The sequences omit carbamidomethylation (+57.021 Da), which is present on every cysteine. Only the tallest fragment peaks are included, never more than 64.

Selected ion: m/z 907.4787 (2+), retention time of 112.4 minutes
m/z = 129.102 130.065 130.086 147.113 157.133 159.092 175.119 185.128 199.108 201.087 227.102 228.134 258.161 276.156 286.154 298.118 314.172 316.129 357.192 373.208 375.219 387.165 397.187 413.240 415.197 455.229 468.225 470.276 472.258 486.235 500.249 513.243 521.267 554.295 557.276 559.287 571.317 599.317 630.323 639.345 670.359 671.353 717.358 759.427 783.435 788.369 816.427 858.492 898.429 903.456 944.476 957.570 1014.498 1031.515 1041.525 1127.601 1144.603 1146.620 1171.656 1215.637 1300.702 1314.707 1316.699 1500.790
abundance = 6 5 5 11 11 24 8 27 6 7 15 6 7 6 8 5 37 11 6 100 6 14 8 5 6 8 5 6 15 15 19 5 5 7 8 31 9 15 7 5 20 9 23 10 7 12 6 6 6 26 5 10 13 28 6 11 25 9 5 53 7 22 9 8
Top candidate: LAEWVAIQSVSAWPEK
Conf.: confident
Not ruled out: none found
Mods: none | Chemical formula: C85H128N20O24 | Calculated mass: 1812.9410 Da | Precursor mass error: +1.0 ppm | Matched intensity: 78% | Backbone bonds with an ion: 14 of 15 | Species: Mus musculus
Matched peaks:
373.208,y3
1215.637,y11
314.172,b3
559.287,y4
1031.515,y9
185.128,b2
903.456,y8
1144.603,y10
159.092,imm W
717.358,y6
1314.707,y12
670.359,b6
500.249,b4
472.258,a4
227.102,int PE
486.235,int AEWV
599.317,b5
387.165,int AEW
1014.498,y9-NH3
316.129,int EW
147.113,y1
157.133,a2
1500.790,y13
286.154,int WV
397.187,int EWV-H2O
201.087,int AE
783.435,b7
258.161,int WV-CO
630.323,y5
276.156,y2
357.192,int WVA
415.197,int EWV
129.102,y1-H2O
470.276,int WVAI
816.427,y7
199.108,int PE-CO
298.118,int EW-H2O
130.086,y1-NH3

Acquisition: The sample derives from Mus musculus. The sample: material: retina; genotype: Pde6b rd10 homozygous; health: retinitis pigmentosa model; time: postnatal day 38; setting: dark rearing to postnatal day 28, then cyclic light rearing for 9 days; sex: female. The peptides result from digestion with trypsin. Run on Q Exactive, fragmented with HCD.